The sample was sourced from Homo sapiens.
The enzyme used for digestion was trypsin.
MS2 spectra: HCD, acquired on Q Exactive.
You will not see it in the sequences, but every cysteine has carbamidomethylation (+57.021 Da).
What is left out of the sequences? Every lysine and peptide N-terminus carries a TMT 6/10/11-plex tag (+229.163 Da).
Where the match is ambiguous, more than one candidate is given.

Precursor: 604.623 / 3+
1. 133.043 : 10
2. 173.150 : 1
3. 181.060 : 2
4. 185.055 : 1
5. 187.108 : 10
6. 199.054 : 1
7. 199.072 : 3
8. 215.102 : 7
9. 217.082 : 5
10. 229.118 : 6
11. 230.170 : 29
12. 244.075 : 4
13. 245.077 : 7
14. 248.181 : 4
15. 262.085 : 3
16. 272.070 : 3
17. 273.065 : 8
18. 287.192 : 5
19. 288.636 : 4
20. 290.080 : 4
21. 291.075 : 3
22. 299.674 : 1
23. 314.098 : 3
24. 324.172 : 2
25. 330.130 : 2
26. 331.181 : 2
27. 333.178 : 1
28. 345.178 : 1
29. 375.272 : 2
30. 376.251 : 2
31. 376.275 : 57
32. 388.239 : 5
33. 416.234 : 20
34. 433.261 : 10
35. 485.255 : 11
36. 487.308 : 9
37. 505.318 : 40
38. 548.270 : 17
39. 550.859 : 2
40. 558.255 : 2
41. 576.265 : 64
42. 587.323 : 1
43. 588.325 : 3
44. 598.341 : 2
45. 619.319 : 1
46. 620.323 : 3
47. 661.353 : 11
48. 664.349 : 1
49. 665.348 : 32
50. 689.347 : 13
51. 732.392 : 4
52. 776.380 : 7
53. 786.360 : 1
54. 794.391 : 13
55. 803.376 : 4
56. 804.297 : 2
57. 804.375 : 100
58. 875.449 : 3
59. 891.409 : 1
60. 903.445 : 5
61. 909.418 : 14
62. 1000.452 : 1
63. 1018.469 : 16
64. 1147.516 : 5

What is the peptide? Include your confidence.
#1 GECIDVDECEK [secure, 99%]

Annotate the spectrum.
804.375	b5
576.265	b3
376.275	y1
505.318	y2
665.348	y3
230.170	whole tag
416.234	b2
548.270	a3
1018.469	b7
909.418	y5
794.391	y4
689.347	b4
661.353	a4
187.108	DV-CO internal
133.043	imm. C(cam)
487.308	y2-H2O
245.077	DE internal
776.380	y4-H2O
215.102	DV internal
229.118	ID internal
217.082	DE-CO internal
903.445	b6
388.239	a2
287.192	b1
1147.516	b8
290.080	EC internal
272.070	EC-H2O internal
262.085	EC-CO internal
875.449	a6
330.130	DVD internal
324.172	y3-H2O++
558.255	b3-H2O
333.178	y3++
1000.452	b7-H2O
786.360	b5-H2O
891.409	y5-H2O

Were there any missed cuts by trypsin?
Zero missed sites.

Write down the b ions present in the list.
b1, b2, b3, b4, b5, b6, b7 and b8.

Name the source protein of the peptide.
Fibrillin-1 (FBN1, P35555), residues 486 to 496.

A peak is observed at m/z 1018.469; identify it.
At m/z 1018.469 the ion is b7, which denotes the first 7 residues (GECIDVD), charge 1+.